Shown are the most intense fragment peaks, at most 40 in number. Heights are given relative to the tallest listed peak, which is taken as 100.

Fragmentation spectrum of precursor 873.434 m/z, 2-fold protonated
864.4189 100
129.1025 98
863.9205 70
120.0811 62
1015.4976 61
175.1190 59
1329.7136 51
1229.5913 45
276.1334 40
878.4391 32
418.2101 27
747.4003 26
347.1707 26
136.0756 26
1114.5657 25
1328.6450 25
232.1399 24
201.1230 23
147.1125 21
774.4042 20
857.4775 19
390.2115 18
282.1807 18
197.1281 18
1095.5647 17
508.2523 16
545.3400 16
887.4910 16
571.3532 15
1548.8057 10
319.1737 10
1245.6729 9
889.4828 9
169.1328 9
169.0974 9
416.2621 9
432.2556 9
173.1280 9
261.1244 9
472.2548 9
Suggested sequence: AGFAAVDVHMSDILSGR (confidence 0.99)
Modified residues: none; Molecular formula: C75H120N22O24S; Calculated mass: 1744.8567 Da; Backbone bonds with an ion: 13 of 16; Organism: Myxococcus xanthus; Measured neutral mass: 1744.853 Da; Residues whose order the peaks leave open: A1-F3, S11-D12
Fragment assignments:
120.0811  imm F
173.1280  internal LS-CO
175.1190  y1
201.1230  internal LS
232.1399  y2
276.1334  b3
319.1737  y3
347.1707  b4
390.2115  a5
418.2101  b5
432.2556  y4
508.2523  y9++
545.3400  y5
747.4003  y7
878.4391  y8
1015.4976  y9
1114.5657  y10
1229.5913  y11

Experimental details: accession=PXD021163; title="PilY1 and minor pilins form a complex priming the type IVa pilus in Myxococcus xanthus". Species of origin: Myxococcus xanthus DK 1622. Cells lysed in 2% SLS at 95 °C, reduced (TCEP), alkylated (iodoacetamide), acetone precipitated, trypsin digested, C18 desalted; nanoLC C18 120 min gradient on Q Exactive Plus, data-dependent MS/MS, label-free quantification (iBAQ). Recorded for this sample: strain: DK1622 derivative. Enzyme used for proteolysis: trypsin.